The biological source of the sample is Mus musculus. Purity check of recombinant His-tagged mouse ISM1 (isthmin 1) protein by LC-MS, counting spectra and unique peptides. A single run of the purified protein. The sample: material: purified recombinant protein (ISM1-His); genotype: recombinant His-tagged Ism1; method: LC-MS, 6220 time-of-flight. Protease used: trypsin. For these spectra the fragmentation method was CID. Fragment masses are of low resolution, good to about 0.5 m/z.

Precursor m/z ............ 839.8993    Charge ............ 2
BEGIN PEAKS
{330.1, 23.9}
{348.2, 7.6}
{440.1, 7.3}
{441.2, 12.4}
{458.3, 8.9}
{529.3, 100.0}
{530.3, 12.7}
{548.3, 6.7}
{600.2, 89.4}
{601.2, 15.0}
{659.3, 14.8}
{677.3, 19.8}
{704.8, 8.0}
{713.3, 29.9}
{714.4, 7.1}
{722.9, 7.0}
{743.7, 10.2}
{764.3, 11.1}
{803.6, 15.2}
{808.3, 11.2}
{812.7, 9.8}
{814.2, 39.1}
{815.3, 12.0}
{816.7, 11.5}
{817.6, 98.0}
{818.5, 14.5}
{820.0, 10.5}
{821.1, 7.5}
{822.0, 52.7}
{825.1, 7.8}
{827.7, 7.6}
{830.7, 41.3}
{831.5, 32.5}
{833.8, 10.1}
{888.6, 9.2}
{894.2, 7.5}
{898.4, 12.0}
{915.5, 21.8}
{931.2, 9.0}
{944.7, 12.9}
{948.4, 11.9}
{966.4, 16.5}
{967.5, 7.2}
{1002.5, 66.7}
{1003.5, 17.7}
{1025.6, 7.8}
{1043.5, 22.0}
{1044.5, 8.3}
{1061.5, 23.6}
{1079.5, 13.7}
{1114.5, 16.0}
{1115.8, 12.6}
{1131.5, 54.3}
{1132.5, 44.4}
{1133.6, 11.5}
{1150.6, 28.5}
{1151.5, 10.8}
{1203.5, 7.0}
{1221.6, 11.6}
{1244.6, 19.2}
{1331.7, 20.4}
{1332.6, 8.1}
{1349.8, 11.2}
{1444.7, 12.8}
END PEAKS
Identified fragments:
ion	m/z
y4	529.3
y5	600.2
y6	713.3
y8	915.5
y9	1002.5
y10	1131.5
y11	1244.6
y13	1444.7
y13++	722.9
b3	348.2
b5	548.3
b6	677.3
b7	764.3
b9	966.4
b10	1079.5
b11	1150.6
b12	1221.6
b13	1349.8
y3-H2O	440.1
y3-NH3	441.2
y8-NH3	898.4
b6-H2O	659.3
b9-H2O	948.4
b10-H2O	1061.5
b12-H2O	1203.5
y2 or b3-H2O	330.1
y3 or y8++	458.3
y12 or b13-H2O	1331.7
parent-H2O++	830.7
y5 isotope	601.2
y6 isotope	714.4
b9 isotope	967.5
y9 isotope	1003.5
y10 isotope	1132.5
b11 isotope	1151.5
Ranked matches: {"SM[+15.9949]LSLESTTLAAQHC[+71.0371]": "90%"}
From protein: Isthmin-1 (Ism1, A2ATD1) | Protein positions: 361-375